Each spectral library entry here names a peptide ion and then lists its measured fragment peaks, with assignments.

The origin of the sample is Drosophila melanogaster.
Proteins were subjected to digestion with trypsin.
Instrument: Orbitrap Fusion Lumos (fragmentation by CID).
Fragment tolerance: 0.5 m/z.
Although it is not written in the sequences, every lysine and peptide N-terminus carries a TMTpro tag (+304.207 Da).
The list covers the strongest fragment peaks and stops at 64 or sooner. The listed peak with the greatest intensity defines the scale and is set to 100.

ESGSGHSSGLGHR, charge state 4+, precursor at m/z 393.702
175.07 14 y1
185.13 10
209.77 7
280.79 9
303.21 5
305.23 9
312.17 8 y2
313.80 5 y6 2+
329.85 7
332.02 10
333.16 6
338.58 10
339.21 20
347.92 7
349.16 8
350.12 8
351.28 19
352.56 6
357.41 12 y7 2+
363.91 5
369.18 35 y3
370.26 8 y3 13C
374.29 17
375.94 61
376.91 7
379.06 8
380.27 55 y12 3+
384.19 5
384.84 100
387.64 19
389.17 29
402.91 15
411.85 49
416.44 6
425.81 12 y8 2+
429.96 13
433.33 8
434.29 31 b1
435.36 6 b1 13C
447.71 7
454.31 14 y9 2+
466.23 5
471.77 5
476.24 15
488.93 7
497.83 27 y10 2+
503.29 8 b2-H2O
517.48 8 b8 2+ or y11-H2O 2+
526.55 29 y11 2+
527.85 5
536.78 31 b9-H2O 2+
545.84 57 b9 2+
560.87 9
569.91 23 y12 2+
591.37 6
593.35 5
602.38 13 b10 2+
612.38 22
625.36 8
626.31 15 y6
627.24 5 y6 13C
629.31 14
630.36 11
632.45 6
Est. probability: 99%

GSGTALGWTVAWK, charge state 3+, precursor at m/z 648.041
388.25 2
424.82 3 b7 2+
450.39 4
451.36 45 y1
452.34 5 y1 13C
500.90 2
503.73 2
517.98 9 b8 2+
548.52 2
558.12 2
559.25 12 b9-H2O 2+
559.95 5
568.48 17 b9 2+
579.98 2
581.62 3
585.96 2
595.01 2
599.90 2
602.22 2
603.39 4
604.37 2
608.95 100 b10-H2O 2+
610.02 4
612.38 4
614.97 2
617.26 2
617.99 16 b10 2+
619.37 4
620.52 2
621.56 2
624.20 2
625.14 3
626.15 4
630.22 15
631.26 6
632.02 2
632.89 4 y8 2+
634.60 2
635.70 4
636.54 6
637.46 41 y2
638.97 31
639.85 3
642.03 3
653.45 28 b11 2+
657.08 2
666.04 3
678.43 2 b5
707.59 2
708.46 30 y3
709.40 4 y3 13C
732.44 3
737.62 4
746.59 52 b12 2+
747.59 2
791.49 3 b6
807.53 5 y4
848.58 4 b7
908.59 2 y5
1034.58 3 b8
1134.71 3
1135.73 3 b9
1137.75 2
1305.74 3 b11
Est. probability: 99%

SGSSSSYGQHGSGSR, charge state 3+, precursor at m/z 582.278
300.82 15 y6 2+
303.24 11
321.24 21
356.07 9
381.44 13
390.37 12
393.32 13 y8 2+
463.29 48 y5
464.30 7 y5 13C
471.63 8
474.93 22 y9 2+
509.29 8 b8 2+ or y10-H2O 2+
518.32 15 y10 2+ or b3-H2O
520.29 8
522.13 9
529.46 8
533.35 10
536.33 17 b3
537.54 7
538.49 15
542.25 8
546.22 14
549.41 14
550.49 10
551.55 13
552.40 11
555.71 8
560.13 12
561.70 19
562.54 13
564.34 94 b9-H2O 2+
565.34 13
566.46 25
567.35 18
568.27 15
570.48 67
571.64 18
573.41 100 b9 2+
574.75 8
575.91 14
576.52 84 p-H2O 3+
600.34 36 y6
601.35 7 y6 13C
619.98 9
627.92 9
632.81 8 b10-H2O 2+
641.95 26 b10 2+
670.52 10 b11 2+
692.43 8 b5-H2O
710.37 12 b5 or y7-H2O
776.92 10 b14-H2O 2+
779.45 16 b6-H2O
785.50 42 y8
786.52 12 y8 13C
792.76 18
793.72 18
794.52 23
795.64 12
797.52 19 b6
798.50 7 b6 13C
862.46 7
960.53 10 b7
1002.57 8
1145.56 12 b9
Est. probability: 99%

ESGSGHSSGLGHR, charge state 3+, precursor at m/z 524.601
175.07 2
318.24 2
369.22 3 y3
416.32 18
425.82 5 y8 2+
430.33 20 b6 2+
434.24 3 b1
439.45 2
442.94 2
444.84 2
450.62 2
454.43 3
459.71 3
464.59 3
473.87 15 b7 2+
475.79 2
478.65 3
484.19 2
488.21 3
492.91 2
497.63 3
499.39 2
500.39 2
502.85 3
503.69 2
504.74 7
506.91 21
508.24 10 b8-H2O 2+
509.13 3
512.78 26
513.97 2
514.69 4
515.73 15
517.18 2
518.70 100 p-H2O 3+
519.80 3
533.58 3
536.84 3
539.34 6 y5
542.66 8
546.06 3
560.87 4
569.84 2
588.30 2
602.29 2 b10 2+
626.35 13 y6
627.30 3 y6 13C
630.93 3
639.84 1
665.41 2 b4
677.26 2
685.22 2
690.36 3
695.27 2
696.53 2
698.65 2
699.47 8
706.06 4
707.26 5
708.23 6
713.36 19 y7
714.36 4 y7 13C
722.38 10 b5
723.48 3 b5 13C
Est. probability: 99%